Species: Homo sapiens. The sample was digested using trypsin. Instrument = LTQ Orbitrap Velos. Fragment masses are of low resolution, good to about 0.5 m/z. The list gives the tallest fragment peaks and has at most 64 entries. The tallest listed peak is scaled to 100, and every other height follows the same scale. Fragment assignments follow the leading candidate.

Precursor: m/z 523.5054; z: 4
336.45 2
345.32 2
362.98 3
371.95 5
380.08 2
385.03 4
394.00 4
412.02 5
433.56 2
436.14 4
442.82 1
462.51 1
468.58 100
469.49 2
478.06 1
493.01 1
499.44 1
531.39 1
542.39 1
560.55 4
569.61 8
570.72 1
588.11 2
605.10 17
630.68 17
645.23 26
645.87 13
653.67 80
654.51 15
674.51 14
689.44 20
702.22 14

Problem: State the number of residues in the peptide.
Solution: 21 residues long.

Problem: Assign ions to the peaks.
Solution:
y_11^2 569.61
y_12^2 605.10
y_13^2 653.67
y_14^2 702.22
y_14^3 468.58
y_19^3 645.23
b_6 588.11
b_7 689.44

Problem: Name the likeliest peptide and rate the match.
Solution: ASGDKETPPAEGEGHEAPIAK
Chance of being right: 99%
Lower-ranked matches: nothing close

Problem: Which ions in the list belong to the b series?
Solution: b6 and b7.

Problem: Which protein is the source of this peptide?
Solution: SH3 and PX domain-containing protein 2A (SH3PXD2A, Q5TCZ1), residues 355 to 375.

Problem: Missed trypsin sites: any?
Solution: 1; cleavage was missed after K5.